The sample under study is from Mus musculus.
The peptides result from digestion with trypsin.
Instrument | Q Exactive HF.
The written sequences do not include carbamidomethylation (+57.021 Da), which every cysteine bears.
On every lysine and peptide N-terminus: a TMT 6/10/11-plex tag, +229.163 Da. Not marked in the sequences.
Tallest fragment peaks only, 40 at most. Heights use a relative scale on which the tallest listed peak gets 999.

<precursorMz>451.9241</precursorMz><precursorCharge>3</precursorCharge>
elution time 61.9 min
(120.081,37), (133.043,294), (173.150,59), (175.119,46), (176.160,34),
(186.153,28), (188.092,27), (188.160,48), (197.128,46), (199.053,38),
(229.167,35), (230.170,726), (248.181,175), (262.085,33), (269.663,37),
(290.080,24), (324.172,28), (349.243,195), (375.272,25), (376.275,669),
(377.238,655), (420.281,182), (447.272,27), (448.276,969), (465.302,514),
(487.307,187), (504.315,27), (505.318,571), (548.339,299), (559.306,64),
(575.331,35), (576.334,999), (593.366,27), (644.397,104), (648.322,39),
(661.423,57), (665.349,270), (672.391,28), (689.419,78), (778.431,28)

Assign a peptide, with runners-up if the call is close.
FAQLCEK
Reliability: 99%

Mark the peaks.
b3 = 576.334; b2 = 448.276; intact tag = 230.170; y1 = 376.275; b1 = 377.238; y2 = 505.318; a3 = 548.339; immonium C(cam) = 133.043; y3 = 665.349; a1 = 349.243; y2-H2O = 487.307; a2 = 420.281; b4 = 689.419; b3-NH3 = 559.306; a4 = 661.423; y3-NH3 = 648.322; immonium F = 120.081; internal CE-CO = 262.085; b4-NH3 = 672.391; y3-H2O(2+) = 324.172; y4 = 778.431; internal CE = 290.080